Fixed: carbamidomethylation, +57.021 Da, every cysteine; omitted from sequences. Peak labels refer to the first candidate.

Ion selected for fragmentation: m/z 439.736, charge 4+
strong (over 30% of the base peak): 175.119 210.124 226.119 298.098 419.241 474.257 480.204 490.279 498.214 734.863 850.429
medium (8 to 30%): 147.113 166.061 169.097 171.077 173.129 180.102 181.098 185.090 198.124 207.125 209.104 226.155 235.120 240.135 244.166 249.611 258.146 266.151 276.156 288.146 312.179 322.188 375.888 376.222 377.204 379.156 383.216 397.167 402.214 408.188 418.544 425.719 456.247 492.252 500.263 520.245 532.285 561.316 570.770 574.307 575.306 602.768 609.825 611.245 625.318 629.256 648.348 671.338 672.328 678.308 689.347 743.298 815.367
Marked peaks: y1 +R at 175.119 | y2 +F at 322.188 | y3 +P at 419.241 | y3(2+) at 210.124 | y4 +A at 490.279 | y5 +A at 561.316 | y6 +S at 648.348 | y3-17 at 402.214 | b13-17(2+) at 625.318 | int AAP at 240.135
Suggested sequence: KVAHSDKPGSTSAAPFR
Chance of being right: 0.90
Alternative assignments: none in contention
Explained intensity: 25%
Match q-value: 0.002

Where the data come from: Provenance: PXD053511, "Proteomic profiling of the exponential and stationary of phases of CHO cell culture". The sample was sourced from Cricetulus griseus. Conditions of this sample: strain: CHO-K1GS (non-antibody producing); material: cell pellet; medium: CD FortiCHO with 4 mM L-glutamine; treatment: cycloheximide before harvest; dose: 100 µg/ml for 5 min; time: 96 h (exponential phase). Enzyme used for proteolysis: trypsin. Acquired on Orbitrap Eclipse with HCD.